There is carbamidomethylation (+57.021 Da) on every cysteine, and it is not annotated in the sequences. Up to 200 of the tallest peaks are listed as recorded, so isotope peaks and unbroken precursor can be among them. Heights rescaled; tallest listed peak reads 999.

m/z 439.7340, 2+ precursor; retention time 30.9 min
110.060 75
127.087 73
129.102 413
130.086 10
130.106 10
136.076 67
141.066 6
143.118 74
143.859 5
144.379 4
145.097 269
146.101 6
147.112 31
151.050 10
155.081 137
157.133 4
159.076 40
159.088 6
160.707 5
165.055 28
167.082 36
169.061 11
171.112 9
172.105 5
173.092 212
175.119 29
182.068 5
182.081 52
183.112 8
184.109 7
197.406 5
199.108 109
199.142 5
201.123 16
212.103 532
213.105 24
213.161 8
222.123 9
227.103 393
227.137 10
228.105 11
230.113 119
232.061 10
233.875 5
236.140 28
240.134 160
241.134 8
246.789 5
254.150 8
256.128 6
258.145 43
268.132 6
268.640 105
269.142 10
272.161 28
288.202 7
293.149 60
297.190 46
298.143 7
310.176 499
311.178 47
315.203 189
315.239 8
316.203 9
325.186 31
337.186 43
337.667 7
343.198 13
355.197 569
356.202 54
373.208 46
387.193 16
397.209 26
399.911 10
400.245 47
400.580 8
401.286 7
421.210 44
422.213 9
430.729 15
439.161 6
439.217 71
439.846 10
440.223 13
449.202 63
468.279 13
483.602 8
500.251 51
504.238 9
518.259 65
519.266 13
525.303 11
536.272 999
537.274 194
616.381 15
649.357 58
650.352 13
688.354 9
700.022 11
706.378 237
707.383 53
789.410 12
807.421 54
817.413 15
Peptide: ATGLPEKY
Est. probability: 99%
Other contenders: none
Calculated mass: 877.4545 Da | Error: -1.2 ppm | Intensity explained: 80% | Backbone bonds with an ion: 6 of 7 | Residues whose order the peaks leave open: P5-E6
Peak identities:
mz,ion
136.076,Y immonium
141.066,internal-TG-H2O
143.118,internal-GL-CO
145.097,a_2
146.101,a_2 iso1
155.081,b_2-H2O
159.076,internal-TG
171.112,internal-GL
173.092,b_2
182.081,y_1
199.108,internal-PE-CO
212.103,b_3-H2O
213.105,b_3-H2O iso1
227.103,internal-PE
228.105,internal-PE iso1
230.113,b_3
240.134,internal-EK-H2O
254.150,internal-TGL-H2O
258.145,internal-EK
268.640,y_4 2+
269.142,y_4 2+ iso1
272.161,internal-TGL
293.149,y_2-NH3
310.176,y_2
311.178,y_2 iso1
315.203,a_4
316.203,a_4 iso1
337.186,internal-PEK-H2O
343.198,b_4
355.197,internal-PEK
356.202,internal-PEK iso1
397.209,internal-GLPE
421.210,y_3-H2O
422.213,y_3-H2O iso1
430.729,precursor-H2O 2+
468.279,internal-LPEK
518.259,y_4-H2O
519.266,y_4-H2O iso1
536.272,y_4
537.274,y_4 iso1
649.357,y_5
706.378,y_6
707.383,y_6 iso1
789.410,y_7-H2O
807.421,y_7

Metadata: The analysed material came from Homo sapiens. Fragmentation mode: HCD.